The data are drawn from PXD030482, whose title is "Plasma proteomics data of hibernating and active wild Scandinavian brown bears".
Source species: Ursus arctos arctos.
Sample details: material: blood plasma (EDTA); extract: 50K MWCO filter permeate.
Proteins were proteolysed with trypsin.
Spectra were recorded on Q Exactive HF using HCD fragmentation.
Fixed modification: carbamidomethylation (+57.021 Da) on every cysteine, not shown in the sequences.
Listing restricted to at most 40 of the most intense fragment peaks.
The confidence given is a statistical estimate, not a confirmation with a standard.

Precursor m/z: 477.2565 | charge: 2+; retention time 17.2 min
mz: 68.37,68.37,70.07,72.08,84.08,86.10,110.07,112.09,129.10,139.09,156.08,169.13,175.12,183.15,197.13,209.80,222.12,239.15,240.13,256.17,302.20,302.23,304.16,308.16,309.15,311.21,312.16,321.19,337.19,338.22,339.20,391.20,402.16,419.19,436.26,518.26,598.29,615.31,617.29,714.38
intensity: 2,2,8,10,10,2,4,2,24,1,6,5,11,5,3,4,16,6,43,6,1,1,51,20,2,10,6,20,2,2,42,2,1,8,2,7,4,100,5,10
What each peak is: y1 175.12, y2 304.16, y3 419.19, y4 518.26, y5 615.31, y5^2+ 308.16, y6 714.38, b2 240.13, b3 339.20, b4 436.26, y3-17 402.16, y5-17 598.29, b2-18 222.12, b3-18 321.19, a3 311.21, internal VP-28 169.13, internal VP 197.13, internal PVD 312.16, immonium P 70.07, immonium V 72.08, immonium K-17 84.08, immonium R-17 112.09
Match: [-17.0265]-QKVPVDER (prob. 0.99)
Theoretical neutral mass: 952.4978 Da
Explained intensity: 84%
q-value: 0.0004
Precursor neutral mass: 952.498 Da
Residues the ladder does not order: Q1-K2